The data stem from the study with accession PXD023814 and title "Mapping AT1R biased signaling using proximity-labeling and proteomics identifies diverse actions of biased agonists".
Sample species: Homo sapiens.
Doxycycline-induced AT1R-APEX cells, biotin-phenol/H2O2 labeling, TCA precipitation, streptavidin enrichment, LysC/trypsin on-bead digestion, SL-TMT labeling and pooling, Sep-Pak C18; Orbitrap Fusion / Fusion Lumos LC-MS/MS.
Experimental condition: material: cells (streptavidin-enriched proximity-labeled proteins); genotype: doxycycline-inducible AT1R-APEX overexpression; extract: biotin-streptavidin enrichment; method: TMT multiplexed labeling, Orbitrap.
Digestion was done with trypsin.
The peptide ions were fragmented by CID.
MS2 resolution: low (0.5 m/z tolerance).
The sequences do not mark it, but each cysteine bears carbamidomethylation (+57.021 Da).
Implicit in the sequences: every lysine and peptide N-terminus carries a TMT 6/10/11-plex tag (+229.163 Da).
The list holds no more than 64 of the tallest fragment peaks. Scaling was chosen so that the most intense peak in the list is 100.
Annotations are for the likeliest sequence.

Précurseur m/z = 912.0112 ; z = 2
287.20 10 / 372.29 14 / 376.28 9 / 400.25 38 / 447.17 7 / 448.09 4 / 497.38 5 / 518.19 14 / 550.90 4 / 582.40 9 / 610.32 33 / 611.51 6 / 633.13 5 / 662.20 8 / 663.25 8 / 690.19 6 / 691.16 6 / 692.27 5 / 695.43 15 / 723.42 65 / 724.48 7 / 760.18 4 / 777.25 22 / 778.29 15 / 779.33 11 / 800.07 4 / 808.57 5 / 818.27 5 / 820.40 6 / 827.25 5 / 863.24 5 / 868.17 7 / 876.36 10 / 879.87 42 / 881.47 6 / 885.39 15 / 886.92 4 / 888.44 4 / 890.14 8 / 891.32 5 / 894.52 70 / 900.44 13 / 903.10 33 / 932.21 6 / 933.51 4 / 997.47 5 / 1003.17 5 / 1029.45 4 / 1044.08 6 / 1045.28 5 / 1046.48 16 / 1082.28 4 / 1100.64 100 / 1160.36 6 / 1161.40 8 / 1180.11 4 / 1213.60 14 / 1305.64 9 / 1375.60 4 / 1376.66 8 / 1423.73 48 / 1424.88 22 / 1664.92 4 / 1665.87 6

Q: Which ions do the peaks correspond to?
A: 518.19: y4 | 633.13: y5 +D | 777.25: y7 +GS | 1100.64: y10 +PPE | 550.90: y10++ | 1213.60: y11 +L | 1423.73: y13 +PI | 287.20: b1 +G | 400.25: b2 +L | 497.38: b3 +P | 610.32: b4 +I | 723.42: b5 +L | 820.40: b6 +P | 1046.48: b8 +PE | 1305.64: b11 +GSD | 888.44: y8-H2O | 372.29: a2 | 582.40: a4 | 695.43: a5 | 903.10: precursor-H2O++ | 611.51: b4 isotope | 724.48: b5 isotope | 1424.88: y13 isotope

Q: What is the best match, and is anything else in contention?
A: GLPILPPEGSDETIR
Est. probability: 0.99
Alternatives: none found

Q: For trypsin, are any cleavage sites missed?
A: None present.

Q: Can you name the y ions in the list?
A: y4, y5, y7, y10, y11 and y13.